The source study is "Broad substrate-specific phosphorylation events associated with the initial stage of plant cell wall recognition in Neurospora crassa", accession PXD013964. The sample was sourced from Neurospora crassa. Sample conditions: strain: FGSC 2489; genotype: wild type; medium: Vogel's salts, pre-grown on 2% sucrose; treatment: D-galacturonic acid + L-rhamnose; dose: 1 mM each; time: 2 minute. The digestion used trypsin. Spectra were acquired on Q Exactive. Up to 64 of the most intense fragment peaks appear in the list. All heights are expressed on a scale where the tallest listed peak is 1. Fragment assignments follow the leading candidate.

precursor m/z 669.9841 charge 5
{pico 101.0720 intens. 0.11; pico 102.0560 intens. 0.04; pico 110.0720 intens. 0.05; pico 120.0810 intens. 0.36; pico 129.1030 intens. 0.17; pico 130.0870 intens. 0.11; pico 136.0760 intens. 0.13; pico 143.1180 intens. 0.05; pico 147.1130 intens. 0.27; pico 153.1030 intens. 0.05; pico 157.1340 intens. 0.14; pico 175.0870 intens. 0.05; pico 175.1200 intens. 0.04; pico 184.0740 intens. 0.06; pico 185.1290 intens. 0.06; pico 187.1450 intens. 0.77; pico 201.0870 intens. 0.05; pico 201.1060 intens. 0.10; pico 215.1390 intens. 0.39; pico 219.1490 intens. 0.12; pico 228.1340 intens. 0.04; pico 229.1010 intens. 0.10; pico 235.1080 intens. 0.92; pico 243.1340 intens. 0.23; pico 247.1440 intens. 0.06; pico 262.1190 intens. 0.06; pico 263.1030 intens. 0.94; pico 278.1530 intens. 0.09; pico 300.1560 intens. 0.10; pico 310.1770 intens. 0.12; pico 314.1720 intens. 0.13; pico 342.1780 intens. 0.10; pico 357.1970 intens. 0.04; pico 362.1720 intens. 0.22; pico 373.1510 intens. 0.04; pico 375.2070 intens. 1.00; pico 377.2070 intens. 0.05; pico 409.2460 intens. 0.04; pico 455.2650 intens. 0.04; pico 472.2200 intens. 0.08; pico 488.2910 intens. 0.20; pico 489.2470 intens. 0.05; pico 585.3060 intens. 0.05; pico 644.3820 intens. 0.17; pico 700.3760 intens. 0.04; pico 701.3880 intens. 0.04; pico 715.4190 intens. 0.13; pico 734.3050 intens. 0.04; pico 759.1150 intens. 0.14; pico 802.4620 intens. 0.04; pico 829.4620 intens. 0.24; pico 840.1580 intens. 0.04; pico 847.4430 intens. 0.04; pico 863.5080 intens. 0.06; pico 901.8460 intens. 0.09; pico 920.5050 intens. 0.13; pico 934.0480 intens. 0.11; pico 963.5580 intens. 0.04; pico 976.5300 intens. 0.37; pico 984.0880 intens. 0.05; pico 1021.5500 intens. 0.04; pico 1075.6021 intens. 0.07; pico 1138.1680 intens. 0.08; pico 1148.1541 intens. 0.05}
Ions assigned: 147.1130 y(1), 310.1770 y(2), 409.2460 y(3), 215.1390 b(2), 701.3880 b(19)³⁺, 129.1030 y(1)-H2O, 130.0870 y(1)-NH3, 187.1450 a(2), 101.0720 Imm-Q, 102.0560 Imm-E, 136.0760 Imm-Y
Proposed peptide: TLLEAIDAIEPP(ox)KRPTDKPLRLPLQDVYK - 5% or TLLEAIDAIEP(ox)PKRPTDKPLRLPLQDVYK - 5% or TLLEAIDAIEPPKRP(ox)TDKPLRLPLQDVYK - 5% or TLLEAIDAIEPPKRPTDKP(ox)LRLPLQDVYK - 5%